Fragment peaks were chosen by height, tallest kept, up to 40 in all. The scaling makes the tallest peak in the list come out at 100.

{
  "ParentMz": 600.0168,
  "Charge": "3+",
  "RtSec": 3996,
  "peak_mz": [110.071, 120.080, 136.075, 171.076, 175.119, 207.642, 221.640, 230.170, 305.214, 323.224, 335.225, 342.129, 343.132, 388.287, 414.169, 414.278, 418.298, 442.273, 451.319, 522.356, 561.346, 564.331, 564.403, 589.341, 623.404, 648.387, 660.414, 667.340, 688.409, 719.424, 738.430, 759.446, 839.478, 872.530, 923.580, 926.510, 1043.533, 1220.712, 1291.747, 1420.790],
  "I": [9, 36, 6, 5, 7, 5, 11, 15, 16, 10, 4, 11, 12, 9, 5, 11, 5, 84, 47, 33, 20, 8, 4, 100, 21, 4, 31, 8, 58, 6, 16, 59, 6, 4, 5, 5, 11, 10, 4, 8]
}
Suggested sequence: (tmtpro)-HFVALSTN(deam)TAK(tmtpro)
Assignment confidence: 99%
Alternatives: n/a
Modified residues: a TMTpro tag on the N-terminus, deamidation on N8 and a TMTpro tag on K11; Monoisotopic mass: 1797.0282 Da; Precursor error: +0.2 ppm; Intensity explained: 78%; Bonds covered: 10 of 10; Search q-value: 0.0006
Matched peaks: b2 589.341 | b1 442.273 | b4 759.446 | b3 688.409 | y1 451.319 | F immonium 120.080 | y2 522.356 | a3 660.414 | y3 623.404 | a2 561.346 | intact tag 305.214 | y4 738.430 | b1²⁺ 221.640 | a1 414.278 | H immonium 110.071 | y5 839.478 | y6 926.510 | b5 872.530

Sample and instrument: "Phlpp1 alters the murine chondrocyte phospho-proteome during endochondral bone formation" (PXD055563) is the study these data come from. Origin (species): Mus musculus. Sample details: material: chondrocytes; extract: total protein (unenriched); fraction: 12. Proteins were cut into peptides with trypsin. MS used: Orbitrap Fusion Lumos.